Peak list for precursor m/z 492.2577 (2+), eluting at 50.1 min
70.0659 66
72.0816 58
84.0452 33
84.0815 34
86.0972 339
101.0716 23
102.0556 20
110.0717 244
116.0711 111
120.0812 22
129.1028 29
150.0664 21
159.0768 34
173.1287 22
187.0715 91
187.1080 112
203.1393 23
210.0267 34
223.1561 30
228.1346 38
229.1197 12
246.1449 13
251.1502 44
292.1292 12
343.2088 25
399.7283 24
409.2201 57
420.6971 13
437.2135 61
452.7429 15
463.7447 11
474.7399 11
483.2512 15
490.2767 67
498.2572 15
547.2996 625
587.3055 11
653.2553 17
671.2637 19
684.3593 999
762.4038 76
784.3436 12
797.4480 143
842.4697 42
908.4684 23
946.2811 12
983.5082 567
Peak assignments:
y6 684.36
y5 547.30
parent 983.51
immonium L/I 86.10
immonium H 110.07
y7 797.45
y2 187.11
y1 116.07
b2 187.07
y4 490.28
immonium P 70.07
b4 437.21
a4 409.22
int(LH) 251.15
a2 159.08
immonium E-H2O 84.05
int(LH-CO) 223.16
y3 343.21
y8-H2O 908.47
immonium F 120.08
immonium E 102.06
int(HGFR) 498.26
parent-H2O^2 483.25
y8^2 463.74
Possible peptides:
  GELHGFRAP (0.99)
Chemical formula: C44H66N14O12
Monoisotopic mass: 982.4985 Da
Bonds covered: 8 of 8
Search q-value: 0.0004
Species: Homo sapiens
Neutral mass: 982.501 Da
Order not shown by the fragments: none

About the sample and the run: Sampled organism(s): Homo sapiens. Sample preparation did not include digestion with a protease. Recorded on Q Exactive HF.